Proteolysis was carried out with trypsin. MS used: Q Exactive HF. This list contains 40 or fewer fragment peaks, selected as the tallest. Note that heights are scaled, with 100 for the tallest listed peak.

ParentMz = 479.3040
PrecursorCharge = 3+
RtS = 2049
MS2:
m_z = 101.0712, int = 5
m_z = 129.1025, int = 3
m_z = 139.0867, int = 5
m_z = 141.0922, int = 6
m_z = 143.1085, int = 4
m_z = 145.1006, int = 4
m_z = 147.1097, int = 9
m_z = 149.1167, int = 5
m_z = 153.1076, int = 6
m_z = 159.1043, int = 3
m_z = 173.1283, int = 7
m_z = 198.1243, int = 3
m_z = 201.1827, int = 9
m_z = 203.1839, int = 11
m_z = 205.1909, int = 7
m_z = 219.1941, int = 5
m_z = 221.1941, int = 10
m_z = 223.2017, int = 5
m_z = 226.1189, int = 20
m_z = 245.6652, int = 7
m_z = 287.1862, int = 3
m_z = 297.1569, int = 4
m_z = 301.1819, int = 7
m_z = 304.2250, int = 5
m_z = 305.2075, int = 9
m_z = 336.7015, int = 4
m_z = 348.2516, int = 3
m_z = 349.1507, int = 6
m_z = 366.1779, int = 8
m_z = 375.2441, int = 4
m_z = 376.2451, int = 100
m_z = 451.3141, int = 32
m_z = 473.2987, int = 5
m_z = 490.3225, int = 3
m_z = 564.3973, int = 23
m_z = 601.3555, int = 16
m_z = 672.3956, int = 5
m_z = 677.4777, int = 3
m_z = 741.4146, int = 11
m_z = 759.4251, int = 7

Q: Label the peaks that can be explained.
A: y1 = 451.3141, y2 = 564.3973, y3 = 677.4777, b1 = 376.2451, b2 = 473.2987, b3 = 601.3555, b4 = 672.3956, b5 = 759.4251, b5-H2O = 741.4146, a1 = 348.2516, int PQ = 226.1189, imm. Q = 101.0712, tag ion = 305.2075

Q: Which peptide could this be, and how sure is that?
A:
  [+304.2054]-APQASILK[+304.2054]	99%

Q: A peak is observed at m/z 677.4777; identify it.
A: At m/z 677.4777: y3, corresponding to the last 3 residues (ILK), charge 1+.

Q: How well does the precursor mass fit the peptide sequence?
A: -8.2 ppm, based on a calculated m/z of 479.3079.

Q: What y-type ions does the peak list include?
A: y1, y2 and y3.

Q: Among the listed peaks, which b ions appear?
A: b1, b2, b3, b4 and b5.